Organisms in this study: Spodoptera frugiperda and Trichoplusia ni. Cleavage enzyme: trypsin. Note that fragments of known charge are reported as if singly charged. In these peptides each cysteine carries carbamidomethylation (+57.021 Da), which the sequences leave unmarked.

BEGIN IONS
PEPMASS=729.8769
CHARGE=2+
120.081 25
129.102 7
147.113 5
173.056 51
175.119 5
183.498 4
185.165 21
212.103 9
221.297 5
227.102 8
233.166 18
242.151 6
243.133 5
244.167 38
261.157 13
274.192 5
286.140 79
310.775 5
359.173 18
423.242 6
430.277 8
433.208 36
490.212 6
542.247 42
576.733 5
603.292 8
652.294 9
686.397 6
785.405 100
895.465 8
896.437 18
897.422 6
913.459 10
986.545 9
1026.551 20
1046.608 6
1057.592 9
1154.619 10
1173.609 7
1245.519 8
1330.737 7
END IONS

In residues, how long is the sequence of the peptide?
Its length is 12 residues.

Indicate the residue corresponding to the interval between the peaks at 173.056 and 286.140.
Taking the difference yields 113.084, in agreement with leucine or isoleucine (L/I), residue mass 113.084.

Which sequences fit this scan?
[Carbamyl]-ELFLQPEVTDPK
Est. probability: 90%

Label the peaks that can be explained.
120.081 immonium F
129.102 y1-H2O
147.113 y1
173.056 b1
227.102 internal-PE
242.151 internal-LQ
244.167 y2
286.140 b2
433.208 b3
542.247 internal-PEVTD
785.405 y7
895.465 y8-H2O
896.437 y8-NH3
913.459 y8
1026.551 y9
1173.609 y10

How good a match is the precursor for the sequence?
The computed m/z is 729.8774; the error is therefore -0.7 ppm.

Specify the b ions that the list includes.
b1, b2 and b3.